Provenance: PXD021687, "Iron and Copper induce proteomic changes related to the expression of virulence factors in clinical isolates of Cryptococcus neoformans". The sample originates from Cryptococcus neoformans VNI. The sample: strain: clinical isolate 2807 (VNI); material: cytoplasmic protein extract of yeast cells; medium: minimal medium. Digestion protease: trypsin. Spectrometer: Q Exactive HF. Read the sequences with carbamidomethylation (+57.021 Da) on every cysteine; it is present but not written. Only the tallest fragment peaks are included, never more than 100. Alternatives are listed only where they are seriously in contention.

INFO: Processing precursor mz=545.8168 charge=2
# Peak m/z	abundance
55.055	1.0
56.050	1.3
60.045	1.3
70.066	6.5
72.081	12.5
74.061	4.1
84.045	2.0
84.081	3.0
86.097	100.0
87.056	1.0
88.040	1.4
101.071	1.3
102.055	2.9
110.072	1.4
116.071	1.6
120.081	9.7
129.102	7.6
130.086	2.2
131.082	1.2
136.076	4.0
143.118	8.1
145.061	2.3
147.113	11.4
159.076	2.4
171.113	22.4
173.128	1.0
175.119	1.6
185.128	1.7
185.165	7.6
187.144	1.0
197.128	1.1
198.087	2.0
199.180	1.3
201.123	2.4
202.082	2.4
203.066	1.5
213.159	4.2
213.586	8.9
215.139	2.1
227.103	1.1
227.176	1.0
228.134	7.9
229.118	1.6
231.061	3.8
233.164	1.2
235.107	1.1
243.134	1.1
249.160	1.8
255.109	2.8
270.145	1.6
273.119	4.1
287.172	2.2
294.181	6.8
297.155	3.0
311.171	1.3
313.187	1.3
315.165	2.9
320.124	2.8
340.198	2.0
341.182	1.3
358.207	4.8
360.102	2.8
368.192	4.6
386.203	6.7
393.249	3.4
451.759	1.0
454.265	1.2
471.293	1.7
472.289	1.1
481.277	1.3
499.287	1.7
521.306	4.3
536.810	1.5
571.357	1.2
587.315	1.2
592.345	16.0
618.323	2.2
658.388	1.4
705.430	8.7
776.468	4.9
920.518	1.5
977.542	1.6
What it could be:
* LGGSAIAQVFK - 0.99
Molecular formula: C50H83N13O14
Calculated monoisotopic mass: 1089.6182 Da
Error: +0.7 ppm
Species: Cryptococcus neoformans
Neutral mass: 1089.619 Da
Assignments: 60.045 Imm-S; 72.081 Imm-V; 84.045 Imm-Q-NH3; 84.081 Imm-K-NH3; 86.097 Imm-L/I; 101.071 Imm-Q; 120.081 Imm-F; 129.102 y1-H2O; 130.086 y1-NH3; 131.082 int. SA-CO; 143.118 a2; 145.061 int. GS; 147.113 y1; 159.076 int. SA; 171.113 b2; 185.128 int. AI; 202.082 int. GGS; 228.134 b3; 273.119 int. GGSA; 287.172 a4; 294.181 y2; 297.155 b4-H2O; 313.187 int. IAQ; 315.165 b4; 358.207 a5; 368.192 b5-H2O; 386.203 b5; 393.249 y3; 451.759 y9-H2O++; 471.293 a6; 481.277 b6-H2O; 499.287 b6; 521.306 y4; 536.810 parent-H2O++; 592.345 y5; 705.430 y6; 776.468 y7; 920.518 y9; 977.542 y10